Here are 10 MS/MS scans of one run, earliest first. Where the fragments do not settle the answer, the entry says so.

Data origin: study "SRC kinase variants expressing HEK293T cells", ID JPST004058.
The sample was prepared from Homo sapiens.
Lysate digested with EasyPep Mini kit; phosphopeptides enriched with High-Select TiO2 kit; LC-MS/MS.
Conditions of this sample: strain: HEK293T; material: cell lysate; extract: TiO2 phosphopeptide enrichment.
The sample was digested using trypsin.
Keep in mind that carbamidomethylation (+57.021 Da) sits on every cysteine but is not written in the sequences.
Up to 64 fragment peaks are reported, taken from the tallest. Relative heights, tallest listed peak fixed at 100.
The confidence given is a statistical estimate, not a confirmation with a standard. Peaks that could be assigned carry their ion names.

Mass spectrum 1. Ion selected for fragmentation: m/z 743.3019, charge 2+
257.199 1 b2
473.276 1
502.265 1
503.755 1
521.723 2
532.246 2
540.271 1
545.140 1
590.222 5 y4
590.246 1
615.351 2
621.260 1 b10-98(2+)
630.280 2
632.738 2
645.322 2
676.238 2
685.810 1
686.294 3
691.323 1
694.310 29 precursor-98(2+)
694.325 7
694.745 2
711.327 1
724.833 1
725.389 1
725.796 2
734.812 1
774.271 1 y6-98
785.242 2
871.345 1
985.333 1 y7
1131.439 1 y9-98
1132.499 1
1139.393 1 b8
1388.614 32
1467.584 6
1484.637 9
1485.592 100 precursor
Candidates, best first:
  KKDELS(ph)DY(ph)AEK (very strong)

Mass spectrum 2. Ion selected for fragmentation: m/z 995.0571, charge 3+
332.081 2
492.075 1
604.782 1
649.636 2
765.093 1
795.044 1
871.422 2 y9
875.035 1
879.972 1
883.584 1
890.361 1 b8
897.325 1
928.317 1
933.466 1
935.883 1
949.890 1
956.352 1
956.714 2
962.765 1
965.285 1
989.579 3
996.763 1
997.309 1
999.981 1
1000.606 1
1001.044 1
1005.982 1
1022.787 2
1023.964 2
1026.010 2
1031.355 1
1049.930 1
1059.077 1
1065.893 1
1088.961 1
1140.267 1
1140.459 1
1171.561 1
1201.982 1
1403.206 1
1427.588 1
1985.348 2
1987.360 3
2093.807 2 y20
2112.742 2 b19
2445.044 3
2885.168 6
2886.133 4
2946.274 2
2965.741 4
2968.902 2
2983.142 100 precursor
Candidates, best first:
  MEIDESNAGS(ph)SKEEAGETS(ph)PADESGAPK (very weak)
  MEIDESNAGSS(ph)KEEAGETS(ph)PADESGAPK (very weak)
  MEIDESNAGSSKEEAGET(ph)S(ph)PADESGAPK (very weak)

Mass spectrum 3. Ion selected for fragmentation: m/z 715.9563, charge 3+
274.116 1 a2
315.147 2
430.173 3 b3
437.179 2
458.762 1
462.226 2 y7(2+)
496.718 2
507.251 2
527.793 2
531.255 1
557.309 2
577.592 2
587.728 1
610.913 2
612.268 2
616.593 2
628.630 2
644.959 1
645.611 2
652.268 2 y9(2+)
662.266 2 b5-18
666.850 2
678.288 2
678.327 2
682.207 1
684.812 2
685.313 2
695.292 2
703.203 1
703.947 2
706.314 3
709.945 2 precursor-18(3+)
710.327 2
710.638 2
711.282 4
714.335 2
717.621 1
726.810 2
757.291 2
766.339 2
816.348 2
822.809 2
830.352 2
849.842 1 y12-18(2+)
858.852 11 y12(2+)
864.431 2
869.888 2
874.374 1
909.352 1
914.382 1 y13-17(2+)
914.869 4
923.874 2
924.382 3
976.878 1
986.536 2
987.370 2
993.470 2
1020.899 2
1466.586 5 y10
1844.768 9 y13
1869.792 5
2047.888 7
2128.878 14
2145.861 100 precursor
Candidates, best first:
  DWQSYYY(ph)HHPQDRDR (moderate)
  DWQSYY(ph)YHHPQDRDR (very weak)

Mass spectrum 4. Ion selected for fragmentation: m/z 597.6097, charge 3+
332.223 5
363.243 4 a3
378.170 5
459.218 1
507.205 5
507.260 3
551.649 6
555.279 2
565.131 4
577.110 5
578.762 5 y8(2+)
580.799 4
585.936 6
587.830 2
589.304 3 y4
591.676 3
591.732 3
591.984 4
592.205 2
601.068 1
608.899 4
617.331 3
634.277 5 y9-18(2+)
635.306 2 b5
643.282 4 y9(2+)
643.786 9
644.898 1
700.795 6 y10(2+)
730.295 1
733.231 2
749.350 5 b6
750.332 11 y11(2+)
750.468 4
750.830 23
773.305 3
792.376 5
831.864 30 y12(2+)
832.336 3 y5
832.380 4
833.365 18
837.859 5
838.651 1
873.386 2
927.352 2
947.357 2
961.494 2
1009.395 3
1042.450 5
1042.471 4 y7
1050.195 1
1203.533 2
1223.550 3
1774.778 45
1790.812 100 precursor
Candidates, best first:
  KYVDENPLY(ph)EERR (very strong)

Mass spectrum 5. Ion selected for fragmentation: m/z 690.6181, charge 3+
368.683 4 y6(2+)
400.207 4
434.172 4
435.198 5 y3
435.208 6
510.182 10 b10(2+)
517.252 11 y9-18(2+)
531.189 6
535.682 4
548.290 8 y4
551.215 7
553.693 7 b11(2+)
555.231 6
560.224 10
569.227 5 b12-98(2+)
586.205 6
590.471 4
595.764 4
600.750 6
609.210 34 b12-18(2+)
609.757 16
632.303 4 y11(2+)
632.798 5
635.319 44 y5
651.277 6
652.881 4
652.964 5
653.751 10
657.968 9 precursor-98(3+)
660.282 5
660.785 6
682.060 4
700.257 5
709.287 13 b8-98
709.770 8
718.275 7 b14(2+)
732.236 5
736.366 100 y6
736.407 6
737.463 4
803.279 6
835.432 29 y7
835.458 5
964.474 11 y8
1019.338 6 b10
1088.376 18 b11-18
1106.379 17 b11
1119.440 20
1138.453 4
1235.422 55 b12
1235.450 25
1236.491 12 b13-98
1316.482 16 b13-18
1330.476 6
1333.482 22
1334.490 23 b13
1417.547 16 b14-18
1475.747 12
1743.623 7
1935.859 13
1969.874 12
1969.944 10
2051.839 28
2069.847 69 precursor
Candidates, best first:
  SEAGHASS(ph)PDSEVTSLCQK (weak)
  S(ph)EAGHASSPDSEVTSLCQK (very weak)
  SEAGHAS(ph)SPDSEVTSLCQK (very weak)

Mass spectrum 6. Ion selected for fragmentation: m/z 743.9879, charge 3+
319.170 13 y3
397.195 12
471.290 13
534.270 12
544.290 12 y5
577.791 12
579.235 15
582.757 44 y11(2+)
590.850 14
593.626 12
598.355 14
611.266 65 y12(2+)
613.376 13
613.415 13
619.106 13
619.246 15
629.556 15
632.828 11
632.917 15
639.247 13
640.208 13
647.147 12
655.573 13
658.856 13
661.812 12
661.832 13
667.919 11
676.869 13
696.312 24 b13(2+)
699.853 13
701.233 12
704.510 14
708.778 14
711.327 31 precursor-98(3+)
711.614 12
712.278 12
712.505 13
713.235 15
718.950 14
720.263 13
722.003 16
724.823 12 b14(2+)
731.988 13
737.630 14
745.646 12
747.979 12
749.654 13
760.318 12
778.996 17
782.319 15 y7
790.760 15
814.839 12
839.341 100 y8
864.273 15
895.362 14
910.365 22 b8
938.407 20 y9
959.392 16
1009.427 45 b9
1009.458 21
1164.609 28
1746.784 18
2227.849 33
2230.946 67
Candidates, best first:
  SAAS(ph)REDLVGPEVGAS(ph)PQSGR (weak)
  S(ph)AASREDLVGPEVGAS(ph)PQSGR (weak)

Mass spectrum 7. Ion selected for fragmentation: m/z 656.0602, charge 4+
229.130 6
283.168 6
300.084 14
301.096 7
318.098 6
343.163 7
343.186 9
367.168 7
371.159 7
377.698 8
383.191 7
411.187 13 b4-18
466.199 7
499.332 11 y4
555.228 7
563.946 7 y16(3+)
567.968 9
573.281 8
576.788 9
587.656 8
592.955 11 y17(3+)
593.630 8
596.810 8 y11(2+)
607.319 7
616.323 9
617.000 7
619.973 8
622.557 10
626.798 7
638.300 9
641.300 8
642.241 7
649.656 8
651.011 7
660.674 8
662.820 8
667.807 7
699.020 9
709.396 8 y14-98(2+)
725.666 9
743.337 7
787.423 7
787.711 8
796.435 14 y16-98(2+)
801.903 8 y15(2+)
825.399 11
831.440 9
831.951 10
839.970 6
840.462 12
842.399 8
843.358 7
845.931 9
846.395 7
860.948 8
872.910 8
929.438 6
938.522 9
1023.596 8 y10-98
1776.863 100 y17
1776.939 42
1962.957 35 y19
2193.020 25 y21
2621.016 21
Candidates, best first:
  EDALDDSVSSSSVHASPLASS(ph)PVRK (weak)
  EDALDDSVSSSSVHAS(ph)PLASSPVRK (very weak)
  EDALDDSVSSSSVHASPLAS(ph)SPVRK (very weak)

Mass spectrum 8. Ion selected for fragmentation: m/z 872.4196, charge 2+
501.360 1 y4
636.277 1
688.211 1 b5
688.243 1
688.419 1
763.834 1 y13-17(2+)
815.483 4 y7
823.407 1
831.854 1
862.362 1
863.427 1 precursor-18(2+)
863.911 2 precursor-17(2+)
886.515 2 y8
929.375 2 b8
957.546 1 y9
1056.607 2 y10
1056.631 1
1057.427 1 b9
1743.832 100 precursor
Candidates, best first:
  SLY(ph)DEVAAQGEVVRK (weak)
  S(ph)LYDEVAAQGEVVRK (very weak)

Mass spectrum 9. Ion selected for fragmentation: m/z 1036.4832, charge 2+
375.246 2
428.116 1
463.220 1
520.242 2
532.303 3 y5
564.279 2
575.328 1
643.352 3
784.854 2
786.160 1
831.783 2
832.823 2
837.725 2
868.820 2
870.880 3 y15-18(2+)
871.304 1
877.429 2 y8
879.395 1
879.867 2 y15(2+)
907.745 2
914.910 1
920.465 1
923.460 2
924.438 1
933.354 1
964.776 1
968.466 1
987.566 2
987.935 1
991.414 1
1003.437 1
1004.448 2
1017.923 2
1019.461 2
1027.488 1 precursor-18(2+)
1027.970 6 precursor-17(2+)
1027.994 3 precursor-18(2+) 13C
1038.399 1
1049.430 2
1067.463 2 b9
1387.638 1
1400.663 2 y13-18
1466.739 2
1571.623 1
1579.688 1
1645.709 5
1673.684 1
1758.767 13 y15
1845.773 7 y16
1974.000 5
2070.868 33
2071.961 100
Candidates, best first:
  LLSPY(ph)SPQTQETDSAVQK (weak)
  LLSPYS(ph)PQTQETDSAVQK (very weak)

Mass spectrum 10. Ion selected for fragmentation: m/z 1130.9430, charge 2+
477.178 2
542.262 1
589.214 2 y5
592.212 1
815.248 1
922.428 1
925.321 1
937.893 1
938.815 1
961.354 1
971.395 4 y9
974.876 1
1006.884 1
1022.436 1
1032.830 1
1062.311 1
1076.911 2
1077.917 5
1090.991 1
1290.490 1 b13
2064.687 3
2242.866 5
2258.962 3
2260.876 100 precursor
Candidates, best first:
  MGMGNNYSGGYGTPDGLGGY(ph)GR (weak)